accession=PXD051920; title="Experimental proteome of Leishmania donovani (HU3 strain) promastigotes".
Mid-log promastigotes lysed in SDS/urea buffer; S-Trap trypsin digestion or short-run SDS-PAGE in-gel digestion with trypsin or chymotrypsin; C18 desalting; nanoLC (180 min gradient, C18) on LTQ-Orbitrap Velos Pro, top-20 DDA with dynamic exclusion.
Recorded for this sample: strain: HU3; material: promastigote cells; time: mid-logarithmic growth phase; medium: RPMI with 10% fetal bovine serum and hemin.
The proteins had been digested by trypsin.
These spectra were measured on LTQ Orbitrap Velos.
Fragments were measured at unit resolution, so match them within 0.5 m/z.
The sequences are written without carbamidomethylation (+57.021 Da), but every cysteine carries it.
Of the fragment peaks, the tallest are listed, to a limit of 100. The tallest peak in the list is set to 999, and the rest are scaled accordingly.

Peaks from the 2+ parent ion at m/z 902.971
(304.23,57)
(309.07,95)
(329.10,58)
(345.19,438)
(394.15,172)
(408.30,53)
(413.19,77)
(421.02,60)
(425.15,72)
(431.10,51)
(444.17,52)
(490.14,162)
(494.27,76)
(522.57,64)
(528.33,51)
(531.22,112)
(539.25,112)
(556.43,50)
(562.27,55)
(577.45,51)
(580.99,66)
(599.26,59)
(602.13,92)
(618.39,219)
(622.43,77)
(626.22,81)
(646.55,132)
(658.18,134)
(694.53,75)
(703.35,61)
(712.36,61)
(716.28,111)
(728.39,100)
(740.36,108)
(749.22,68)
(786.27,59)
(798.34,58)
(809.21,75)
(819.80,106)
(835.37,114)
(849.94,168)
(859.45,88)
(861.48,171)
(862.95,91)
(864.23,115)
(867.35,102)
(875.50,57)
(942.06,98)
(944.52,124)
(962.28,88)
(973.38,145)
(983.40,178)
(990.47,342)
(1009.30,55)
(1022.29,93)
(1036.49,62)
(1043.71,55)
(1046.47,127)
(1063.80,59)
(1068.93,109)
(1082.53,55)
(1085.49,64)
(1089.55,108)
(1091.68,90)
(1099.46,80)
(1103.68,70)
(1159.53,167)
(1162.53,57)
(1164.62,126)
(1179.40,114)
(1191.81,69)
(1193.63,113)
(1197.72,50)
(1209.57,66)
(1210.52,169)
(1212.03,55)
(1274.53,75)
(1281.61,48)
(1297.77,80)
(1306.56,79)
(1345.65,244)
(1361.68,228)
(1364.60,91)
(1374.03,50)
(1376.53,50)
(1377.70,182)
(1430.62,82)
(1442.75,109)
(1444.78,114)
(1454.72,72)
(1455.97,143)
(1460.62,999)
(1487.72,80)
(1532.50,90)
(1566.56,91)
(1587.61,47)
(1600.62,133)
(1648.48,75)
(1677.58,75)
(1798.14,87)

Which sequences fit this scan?
NFVVANAVENTMAVPTK (confident)

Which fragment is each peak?
y3 345.19
y4 444.17
y8 861.48
y9 990.47
y10 1089.55
y11^2 580.99
y12 1274.53
y13 1345.65
y14 1444.78
b5 531.22
b7 716.28
b9 944.52
b11 1159.53
b13 1361.68
b14 1460.62
b8-NH3 798.34
b14-H2O 1442.75

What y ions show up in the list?
y3, y4, y8, y9, y10, y11, y12, y13 and y14.